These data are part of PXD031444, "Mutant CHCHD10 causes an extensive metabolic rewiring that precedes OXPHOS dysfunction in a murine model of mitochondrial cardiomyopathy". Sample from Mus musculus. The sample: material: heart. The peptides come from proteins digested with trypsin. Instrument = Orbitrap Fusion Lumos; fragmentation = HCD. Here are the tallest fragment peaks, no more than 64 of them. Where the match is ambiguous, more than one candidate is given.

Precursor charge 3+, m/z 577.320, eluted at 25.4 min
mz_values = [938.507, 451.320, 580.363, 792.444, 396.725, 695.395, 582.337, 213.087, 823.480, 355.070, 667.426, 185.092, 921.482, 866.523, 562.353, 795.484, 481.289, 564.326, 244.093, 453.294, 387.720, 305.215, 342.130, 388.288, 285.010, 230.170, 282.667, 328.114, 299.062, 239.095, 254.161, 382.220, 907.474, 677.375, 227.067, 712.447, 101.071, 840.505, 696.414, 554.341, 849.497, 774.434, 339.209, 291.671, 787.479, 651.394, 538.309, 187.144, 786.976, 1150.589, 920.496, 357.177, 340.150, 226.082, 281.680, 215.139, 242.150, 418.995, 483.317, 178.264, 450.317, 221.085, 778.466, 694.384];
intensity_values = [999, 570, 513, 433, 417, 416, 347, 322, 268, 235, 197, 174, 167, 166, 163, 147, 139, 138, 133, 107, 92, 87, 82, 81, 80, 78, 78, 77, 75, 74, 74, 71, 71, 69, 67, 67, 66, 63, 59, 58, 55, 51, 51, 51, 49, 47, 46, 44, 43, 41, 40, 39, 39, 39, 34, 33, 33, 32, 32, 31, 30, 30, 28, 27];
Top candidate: RPQVTLQDPDEK(tmtpro) 99%
Modifications: a TMTpro tag on K12 | Molecular formula: C68[13C]7H125N19[15N]2O25 | Theoretical neutral mass: 1728.9331 Da | Explained intensity: 79% | Bonds covered: 9 of 11 | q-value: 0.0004 | Protein match: NADH-cytochrome b5 reductase 1 (Cyb5r1, Q9DB73) | Position in protein: 35-46 | Protein's organism: Mus musculus | Neutral mass: 1728.938 Da
Peak annotations: 101.07 [imm(Q)]; 185.09 [internal-DP-CO]; 187.14 [internal-TL-CO]; 213.09 [internal-DP]; 215.14 [internal-TL]; 242.15 [internal-LQ]; 244.09 [internal-QD]; 254.16 [b(2)]; 281.68 [y(2)-H2O++]; 282.67 [b(5)-H2O++]; 291.67 [b(5)++]; 305.22 [intact tag]; 328.11 [internal-DPD]; 339.21 [b(6)-H2O++]; 342.13 [internal-PDE]; 357.18 [internal-LQD]; 382.22 [b(3)]; 387.72 [y(4)-H2O++]; 396.73 [y(4)++]; 451.32 [y(1)]; 453.29 [a(4)]; 481.29 [b(4)]; 554.34 [a(5)]; 562.35 [y(2)-H2O]; 564.33 [b(5)-H2O]; 580.36 [y(2)]; 582.34 [b(5)]; 677.38 [y(3)-H2O]; 695.40 [y(3)]; 774.43 [y(4)-H2O]; 792.44 [y(4)]; 795.48 [a(7)]; 823.48 [b(7)]; 907.47 [y(5)]; 920.50 [b(8)-H2O]; 921.48 [b(8)-NH3]; 938.51 [b(8)]; 1150.59 [b(10)]